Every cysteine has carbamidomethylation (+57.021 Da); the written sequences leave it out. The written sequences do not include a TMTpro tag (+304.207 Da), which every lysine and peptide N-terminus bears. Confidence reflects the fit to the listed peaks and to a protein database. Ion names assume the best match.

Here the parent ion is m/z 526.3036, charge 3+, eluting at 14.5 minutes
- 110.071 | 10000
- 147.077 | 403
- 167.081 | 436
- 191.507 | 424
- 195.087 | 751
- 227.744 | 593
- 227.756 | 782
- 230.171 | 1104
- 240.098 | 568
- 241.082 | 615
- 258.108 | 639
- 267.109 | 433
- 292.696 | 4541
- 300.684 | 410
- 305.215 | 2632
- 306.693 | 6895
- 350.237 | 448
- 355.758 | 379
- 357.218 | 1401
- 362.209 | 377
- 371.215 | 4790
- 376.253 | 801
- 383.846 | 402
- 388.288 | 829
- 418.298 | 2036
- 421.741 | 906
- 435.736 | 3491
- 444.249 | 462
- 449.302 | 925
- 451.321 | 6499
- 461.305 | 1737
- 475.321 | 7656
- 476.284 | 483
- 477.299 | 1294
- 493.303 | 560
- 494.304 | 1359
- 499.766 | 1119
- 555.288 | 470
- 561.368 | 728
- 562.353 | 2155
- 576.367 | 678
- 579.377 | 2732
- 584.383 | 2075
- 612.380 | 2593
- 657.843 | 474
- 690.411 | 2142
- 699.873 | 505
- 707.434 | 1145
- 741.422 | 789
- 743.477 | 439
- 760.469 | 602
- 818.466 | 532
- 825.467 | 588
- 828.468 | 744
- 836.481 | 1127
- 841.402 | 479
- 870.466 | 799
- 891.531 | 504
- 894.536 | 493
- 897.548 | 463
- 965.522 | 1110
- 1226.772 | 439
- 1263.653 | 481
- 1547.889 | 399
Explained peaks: 451.321 [y1]; 579.377 [y2]; 707.434 [y3]; 836.481 [y4]; 965.522 [y5]; 418.298 [b1]; 475.321 [b2]; 612.380 [b3]; 306.693 [b3(2+)]; 741.422 [b4]; 371.215 [b4(2+)]; 870.466 [b5]; 435.736 [b5(2+)]; 499.766 [b6(2+)]; 561.368 [y2-H2O]; 562.353 [y2-NH3]; 690.411 [y3-NH3]; 818.466 [y4-H2O]; 362.209 [b4-H2O(2+)]; 584.383 [a3]; 195.087 [int(GH)]; 240.098 [int(EQ-H2O)]; 258.108 [int(EQ)]; 267.109 [int(HE)]; 110.071 [immonium H]; 305.215 [tag ion]
Peptide matches:
#1 LGHEEQQK, probability 0.99
Modified residues: only the fixed ones
Elemental formula: C56[13C]14H115N15[15N]4O21
Cleavages seen: 7 of 7
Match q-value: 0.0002
Protein match: Reticulocalbin-2 (RCN2, Q14257)
Location: 57-64
Protein's organism: Homo sapiens
Neutral mass: 1575.889 Da

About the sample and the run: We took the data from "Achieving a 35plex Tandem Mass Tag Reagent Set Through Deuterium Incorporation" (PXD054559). The biological source of the sample is Homo sapiens. enzyme=trypsin. Tandem mass spectra were obtained by HCD.